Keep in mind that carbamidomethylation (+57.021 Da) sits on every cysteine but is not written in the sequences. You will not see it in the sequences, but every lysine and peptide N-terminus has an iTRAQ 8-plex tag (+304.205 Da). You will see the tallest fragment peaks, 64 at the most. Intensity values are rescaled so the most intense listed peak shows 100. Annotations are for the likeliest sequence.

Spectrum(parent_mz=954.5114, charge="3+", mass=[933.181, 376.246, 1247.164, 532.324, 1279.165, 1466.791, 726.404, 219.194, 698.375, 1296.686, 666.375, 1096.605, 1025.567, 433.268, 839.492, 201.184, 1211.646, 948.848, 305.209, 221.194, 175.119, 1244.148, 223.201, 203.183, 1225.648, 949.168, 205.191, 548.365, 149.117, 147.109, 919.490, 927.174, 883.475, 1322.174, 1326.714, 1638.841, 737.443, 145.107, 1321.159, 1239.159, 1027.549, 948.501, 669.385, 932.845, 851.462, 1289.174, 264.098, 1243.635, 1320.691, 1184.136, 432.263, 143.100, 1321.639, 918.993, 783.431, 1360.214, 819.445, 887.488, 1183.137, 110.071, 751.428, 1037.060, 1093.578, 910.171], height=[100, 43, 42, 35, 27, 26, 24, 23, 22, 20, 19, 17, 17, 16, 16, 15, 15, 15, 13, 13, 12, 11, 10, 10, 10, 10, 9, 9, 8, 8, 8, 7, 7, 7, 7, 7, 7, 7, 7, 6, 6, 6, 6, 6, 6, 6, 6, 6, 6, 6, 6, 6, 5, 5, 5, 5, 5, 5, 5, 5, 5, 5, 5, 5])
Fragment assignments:
175.119 → y1
532.324 → y4
669.385 → y5
726.404 → y6
839.492 → y7
1025.567 → y8
1096.605 → y9
1225.648 → y10
1296.686 → y11
1466.791 → y13
1638.841 → y15
376.246 → b1
433.268 → b2
698.375 → b8^2
783.431 → b10^2
883.475 → b12^2
918.993 → b13^2
933.181 → p-64^3
948.848 → p-17^3
110.071 → imm(H)
919.490 → b13^2+i
Possible identities: {"AGPM[Oxidation]NKGDGIAEAWLGHPIFR": "high"}
PTMs: oxidation on M4; Theoretical neutral mass: 2860.5268 Da; Mass error: -5.0 ppm; Bond coverage: 13 of 20; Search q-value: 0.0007; Neutral mass: 2860.512 Da; Order not fixed by the main ion series: P3-K6, G7-D8, G9-I10, P18-F20

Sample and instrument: The sample was taken from Phaeodactylum tricornutum. Trypsin digestion, iTRAQ 8-plex labelling, fractionation, IMAC phosphopeptide enrichment for phospho runs, LC-MS/MS on LTQ Orbitrap Velos or Velos Pro. Experimental condition: material: cells. Digested with trypsin. The instrument in this experiment was LTQ Orbitrap Velos.